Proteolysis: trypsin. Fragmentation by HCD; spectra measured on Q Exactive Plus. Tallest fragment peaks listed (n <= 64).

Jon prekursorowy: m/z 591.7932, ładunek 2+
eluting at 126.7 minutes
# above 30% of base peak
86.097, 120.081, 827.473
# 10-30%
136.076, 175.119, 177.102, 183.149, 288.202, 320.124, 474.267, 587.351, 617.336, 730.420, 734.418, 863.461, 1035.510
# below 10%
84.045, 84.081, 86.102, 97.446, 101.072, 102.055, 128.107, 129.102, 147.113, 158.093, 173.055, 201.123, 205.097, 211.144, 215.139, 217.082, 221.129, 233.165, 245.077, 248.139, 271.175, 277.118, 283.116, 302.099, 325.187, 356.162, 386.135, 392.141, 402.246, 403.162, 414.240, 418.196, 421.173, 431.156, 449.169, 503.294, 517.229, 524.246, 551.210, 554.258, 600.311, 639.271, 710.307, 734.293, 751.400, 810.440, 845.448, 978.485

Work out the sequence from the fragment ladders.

With m/z 591.7932 and charge 2+, the precursor has a neutral mass of 1181.572 Da.

Here is the y series, read from the C-terminus and starting from water plus a proton (19.018):
y1 175.119: +156.101 = R
y2 288.202: +113.083 = L/I
y ion 474.267: +186.065 = a gap, perhaps W, or A + D, or E + G
y ion 587.351: +113.084 = L/I
y ion 734.418: +147.067 = F
y ion 863.461: +129.043 = E
y ion 978.485: +115.024 = D
y ion 1035.510: +57.025 = G
Gap between the last y ion and the whole peptide (MH+): 147.07 = F

b-ion ladder, read starting at the N-terminus, from a single proton (1.007):
b2 205.097: +204.090 = a gap, perhaps F + G
b3 320.124: +115.027 = D
b4 449.169: +129.045 = E

Putting the steps together: FGDEFL[gap 186.065]LR. This is not a full sequence. L is written for L/I.

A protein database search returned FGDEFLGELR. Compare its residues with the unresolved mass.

186.065: GE, 186.064 by calculation
The peptide's calculated mass is 1181.572 Da.

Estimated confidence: very high, 99%
Marked peaks: [(120.081, "imm F"), (86.097, "imm L/I"), (587.351, "y5"), (734.418, "y6"), (474.267, "y4"), (1035.510, "y9"), (288.202, "y2"), (175.119, "y1"), (320.124, "b3"), (863.461, "y7"), (177.102, "a2"), (205.097, "b2"), (978.485, "y8"), (245.077, "internal DE"), (449.169, "b4"), (421.173, "a4"), (845.448, "y7-H2O"), (302.099, "internal GDE"), (217.082, "internal DE-CO"), (277.118, "internal EF"), (173.055, "internal GD"), (431.156, "b4-H2O"), (102.055, "imm E"), (84.045, "imm E-H2O"), (158.093, "y1-NH3"), (271.175, "y2-NH3")]